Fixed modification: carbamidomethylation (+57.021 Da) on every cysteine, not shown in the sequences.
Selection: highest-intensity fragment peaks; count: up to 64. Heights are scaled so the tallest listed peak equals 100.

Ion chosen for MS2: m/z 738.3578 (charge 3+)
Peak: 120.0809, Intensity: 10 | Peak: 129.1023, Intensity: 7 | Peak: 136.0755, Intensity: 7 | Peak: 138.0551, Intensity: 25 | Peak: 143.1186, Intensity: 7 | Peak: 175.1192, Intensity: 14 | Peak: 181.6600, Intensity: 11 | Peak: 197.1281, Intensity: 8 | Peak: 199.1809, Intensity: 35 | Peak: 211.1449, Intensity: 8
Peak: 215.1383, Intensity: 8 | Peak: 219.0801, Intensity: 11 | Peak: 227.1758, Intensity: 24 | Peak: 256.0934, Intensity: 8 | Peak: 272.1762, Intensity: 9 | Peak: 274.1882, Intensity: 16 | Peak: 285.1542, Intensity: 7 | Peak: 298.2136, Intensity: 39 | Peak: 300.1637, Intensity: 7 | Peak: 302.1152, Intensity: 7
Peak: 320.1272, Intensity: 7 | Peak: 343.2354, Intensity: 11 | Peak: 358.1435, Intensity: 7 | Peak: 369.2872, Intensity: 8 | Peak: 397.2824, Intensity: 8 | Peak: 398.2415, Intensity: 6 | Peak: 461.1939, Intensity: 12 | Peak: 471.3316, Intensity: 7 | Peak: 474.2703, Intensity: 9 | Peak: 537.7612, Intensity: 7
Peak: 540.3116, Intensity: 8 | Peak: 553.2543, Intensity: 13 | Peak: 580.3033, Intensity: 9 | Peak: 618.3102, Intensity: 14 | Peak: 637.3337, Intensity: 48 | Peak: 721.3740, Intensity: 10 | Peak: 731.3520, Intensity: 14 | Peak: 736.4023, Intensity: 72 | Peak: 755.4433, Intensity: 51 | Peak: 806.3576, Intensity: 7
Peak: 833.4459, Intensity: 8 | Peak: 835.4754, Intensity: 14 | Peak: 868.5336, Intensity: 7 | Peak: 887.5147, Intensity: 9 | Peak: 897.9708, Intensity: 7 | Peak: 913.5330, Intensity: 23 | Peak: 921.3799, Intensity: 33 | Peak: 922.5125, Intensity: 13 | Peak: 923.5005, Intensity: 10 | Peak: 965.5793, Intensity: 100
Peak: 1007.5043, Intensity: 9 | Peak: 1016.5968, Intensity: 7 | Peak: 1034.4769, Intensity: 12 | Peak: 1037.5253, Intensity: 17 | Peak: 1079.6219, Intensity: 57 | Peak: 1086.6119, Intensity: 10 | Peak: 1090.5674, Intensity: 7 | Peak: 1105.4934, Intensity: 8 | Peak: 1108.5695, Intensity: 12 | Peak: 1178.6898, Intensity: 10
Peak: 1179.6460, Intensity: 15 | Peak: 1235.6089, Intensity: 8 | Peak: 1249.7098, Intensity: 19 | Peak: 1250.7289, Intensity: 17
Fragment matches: {"175.1192": "y1+", "274.1882": "y2+", "474.2703": "y4+", "637.3337": "y5+", "736.4023": "y6+", "835.4754": "y7+", "922.5125": "y8+", "1037.5253": "y9+", "1108.5695": "y10+", "806.3576": "b7+", "921.3799": "b8+", "1034.4769": "b9+", "1105.4934": "b10+", "1090.5674": "y10-H2O+", "143.1186": "a2+", "120.0809": "imm. F", "136.0755": "imm. Y"}
ID: VAFECAQDLAADSVVYAEVR - 99%
Modifications: only the fixed ones
Theoretical neutral mass: 2212.0470 Da
Precursor mass error: +2.0 ppm
Intensity explained: 30%
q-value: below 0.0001
Precursor neutral mass: 2212.052 Da
Looks chimeric with: IIAVNPLPEAGLIR (2+, m/z 738.45): b2+ 227.1758, b3+ 298.2136, b4+ 397.2824, y7+ 755.4433, y8+ 868.5336, y9+ 965.5793, y10+ 1079.6219, y11+ 1178.6898

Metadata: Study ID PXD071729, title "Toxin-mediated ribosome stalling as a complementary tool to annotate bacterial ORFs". The material is from Mycobacterium tuberculosis H37Rv. The digest was prepared with trypsin. Mass spectrometer used: Orbitrap Eclipse.